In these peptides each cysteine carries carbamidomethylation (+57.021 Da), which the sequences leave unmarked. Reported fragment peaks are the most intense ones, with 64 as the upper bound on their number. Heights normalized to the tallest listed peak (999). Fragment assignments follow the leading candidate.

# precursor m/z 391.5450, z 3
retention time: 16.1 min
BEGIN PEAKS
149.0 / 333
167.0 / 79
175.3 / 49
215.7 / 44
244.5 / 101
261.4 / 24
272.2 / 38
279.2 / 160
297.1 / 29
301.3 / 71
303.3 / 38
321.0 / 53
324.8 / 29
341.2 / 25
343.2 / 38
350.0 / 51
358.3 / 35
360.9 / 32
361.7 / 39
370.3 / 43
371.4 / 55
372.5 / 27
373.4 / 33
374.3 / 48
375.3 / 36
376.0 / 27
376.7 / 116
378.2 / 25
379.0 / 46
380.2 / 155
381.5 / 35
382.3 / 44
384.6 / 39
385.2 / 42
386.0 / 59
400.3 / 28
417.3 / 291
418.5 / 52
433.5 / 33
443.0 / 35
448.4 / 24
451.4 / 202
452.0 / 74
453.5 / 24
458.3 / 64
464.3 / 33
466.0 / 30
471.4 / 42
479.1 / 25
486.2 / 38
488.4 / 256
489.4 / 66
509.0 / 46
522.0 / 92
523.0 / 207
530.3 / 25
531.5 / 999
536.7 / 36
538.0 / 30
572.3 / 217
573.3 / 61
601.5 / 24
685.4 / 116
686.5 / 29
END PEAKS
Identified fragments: {"417.3": "y3", "488.4": "y4", "572.3": "b5", "523.0": "y9++", "685.4": "b6", "301.3": "y5++", "489.4": "y4 M+1", "458.3": "b4-NH3", "573.3": "b5 M+1", "418.5": "y3 M+1", "175.3": "y1", "303.3": "y2", "272.2": "b2-NH3", "686.5": "b6 M+1", "601.5": "y5"}
Possible peptides: {"KCSVN[-17.0265]LANKR": "70%", "something unlisted": "30%"}

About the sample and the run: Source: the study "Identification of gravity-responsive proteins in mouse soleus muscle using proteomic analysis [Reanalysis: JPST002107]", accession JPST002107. Sample from Mus musculus. The sample: strain: C57BL/6J; material: soleus muscle; treatment: hypergravity. For digestion, trypsin was used. The instrument in this experiment was LTQ Orbitrap Elite. Fragment masses are of low resolution, good to about 0.5 m/z.